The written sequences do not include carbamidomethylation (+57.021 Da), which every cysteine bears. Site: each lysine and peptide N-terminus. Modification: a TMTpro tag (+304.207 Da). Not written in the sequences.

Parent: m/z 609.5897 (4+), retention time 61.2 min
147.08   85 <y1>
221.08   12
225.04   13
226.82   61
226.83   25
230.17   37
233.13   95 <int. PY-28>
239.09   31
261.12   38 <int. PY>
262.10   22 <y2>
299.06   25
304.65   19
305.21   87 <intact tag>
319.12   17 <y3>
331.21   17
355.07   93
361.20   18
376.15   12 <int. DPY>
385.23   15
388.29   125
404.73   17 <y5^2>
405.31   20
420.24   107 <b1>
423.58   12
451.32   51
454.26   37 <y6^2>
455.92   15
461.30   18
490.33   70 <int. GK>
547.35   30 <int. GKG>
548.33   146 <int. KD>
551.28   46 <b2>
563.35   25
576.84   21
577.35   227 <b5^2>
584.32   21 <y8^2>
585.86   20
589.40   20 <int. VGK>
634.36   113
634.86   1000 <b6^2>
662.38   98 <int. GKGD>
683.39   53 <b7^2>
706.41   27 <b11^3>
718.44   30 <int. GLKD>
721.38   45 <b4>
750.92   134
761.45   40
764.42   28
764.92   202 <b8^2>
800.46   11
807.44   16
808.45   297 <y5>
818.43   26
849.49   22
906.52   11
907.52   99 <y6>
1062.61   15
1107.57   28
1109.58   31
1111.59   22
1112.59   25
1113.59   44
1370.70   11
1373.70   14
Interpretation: DMGLKDPYVGKGDQ
Estimated confidence: very high, 99%
Modifications: only the fixed ones | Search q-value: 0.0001 | Protein's organism: Bdellovibrio bacteriovorus | Residues whose order the peaks leave open: G3-L4, G10-K11

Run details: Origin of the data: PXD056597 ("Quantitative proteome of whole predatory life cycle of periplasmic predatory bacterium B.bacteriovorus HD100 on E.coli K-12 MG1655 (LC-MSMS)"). In terms of species, the sample is from Bdellovibrio bacteriovorus HD100. The sample: strain: HD100 and K-12 MG1655; material: cell pellet; genotype: wild type; medium: Ca/HEPES buffer. Proteolytic enzyme: trypsin. Data were collected on Orbitrap Fusion Lumos.